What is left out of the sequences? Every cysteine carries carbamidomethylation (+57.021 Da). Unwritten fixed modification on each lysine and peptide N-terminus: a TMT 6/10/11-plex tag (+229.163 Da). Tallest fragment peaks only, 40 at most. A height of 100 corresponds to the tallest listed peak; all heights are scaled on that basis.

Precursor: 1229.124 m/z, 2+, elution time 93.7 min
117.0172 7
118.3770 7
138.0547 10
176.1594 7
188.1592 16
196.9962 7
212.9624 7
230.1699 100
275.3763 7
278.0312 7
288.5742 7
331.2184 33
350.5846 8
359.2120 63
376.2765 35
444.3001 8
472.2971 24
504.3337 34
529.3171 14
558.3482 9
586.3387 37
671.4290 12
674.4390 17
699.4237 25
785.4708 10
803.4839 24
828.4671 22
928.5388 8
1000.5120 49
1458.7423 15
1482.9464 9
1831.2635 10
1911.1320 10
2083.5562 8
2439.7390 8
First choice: ELGGLEGDPSPEEDEGIQK 99%
Mods: only the fixed ones
Matched intensity: 77%
Bond coverage: 11 of 18
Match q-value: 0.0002
Protein's organism: Homo sapiens
Peak assignments: 230.1699 (cleaved tag) | 331.2184 (a_1) | 359.2120 (b_1) | 376.2765 (y_1) | 444.3001 (a_2) | 472.2971 (b_2) | 504.3337 (y_2) | 529.3171 (b_3) | 558.3482 (a_4) | 586.3387 (b_4) | 671.4290 (a_5) | 674.4390 (y_4) | 699.4237 (b_5) | 785.4708 (y_5-H2O) | 803.4839 (y_5) | 828.4671 (b_6) | 1000.5120 (b_8)

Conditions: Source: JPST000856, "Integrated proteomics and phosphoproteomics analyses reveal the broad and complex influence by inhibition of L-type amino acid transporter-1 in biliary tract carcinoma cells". The sample was obtained from Homo sapiens. Experimental condition: strain: KKU-100; material: biliary tract cancer cells; extract: whole proteome. Cleavage enzyme: trypsin. Instrument for these spectra: Q Exactive.